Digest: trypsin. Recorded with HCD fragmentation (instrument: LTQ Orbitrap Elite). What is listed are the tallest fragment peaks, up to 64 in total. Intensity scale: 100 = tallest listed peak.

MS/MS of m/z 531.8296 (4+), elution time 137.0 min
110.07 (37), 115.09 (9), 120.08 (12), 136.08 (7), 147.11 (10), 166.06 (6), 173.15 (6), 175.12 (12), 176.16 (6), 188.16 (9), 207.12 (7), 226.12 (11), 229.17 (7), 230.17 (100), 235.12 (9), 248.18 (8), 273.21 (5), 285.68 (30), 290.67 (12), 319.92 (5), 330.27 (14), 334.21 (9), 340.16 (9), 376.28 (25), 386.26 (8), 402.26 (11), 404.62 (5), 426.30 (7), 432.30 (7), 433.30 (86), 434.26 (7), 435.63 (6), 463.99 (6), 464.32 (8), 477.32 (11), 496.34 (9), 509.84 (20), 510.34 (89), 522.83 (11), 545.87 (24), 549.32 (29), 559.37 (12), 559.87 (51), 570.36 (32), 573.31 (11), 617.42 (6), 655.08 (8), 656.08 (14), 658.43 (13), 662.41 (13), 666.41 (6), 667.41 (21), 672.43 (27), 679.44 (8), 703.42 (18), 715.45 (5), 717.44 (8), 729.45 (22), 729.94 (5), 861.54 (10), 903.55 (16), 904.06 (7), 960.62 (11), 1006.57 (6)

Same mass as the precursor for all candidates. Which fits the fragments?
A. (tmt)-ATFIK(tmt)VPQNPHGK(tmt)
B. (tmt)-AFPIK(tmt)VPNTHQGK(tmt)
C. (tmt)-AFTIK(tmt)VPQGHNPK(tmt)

A, sequence (tmt)-ATFIK(tmt)VPQNPHGK(tmt). Ion matches (b and y): 14 for A, 2 for B and 7 for C.

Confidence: near certain, 99%
What each peak is: 110.07 imm(H) | 120.08 imm(F) | 207.12 PH-CO internal | 226.12 PQ internal | 230.17 tag ion | 235.12 PH internal | 273.21 a1 | 285.68 y3++ | 334.21 y4++ | 340.16 PQN internal | 376.28 y1 | 402.26 b2 | 433.30 y2 | 510.34 b5++ | 549.32 b3 | 559.87 b6++ | 570.36 y3 | 662.41 b4 | 667.41 y4 | 672.43 b8++ | 729.45 b9++ | 903.55 y12-H2O++ | 1006.57 y7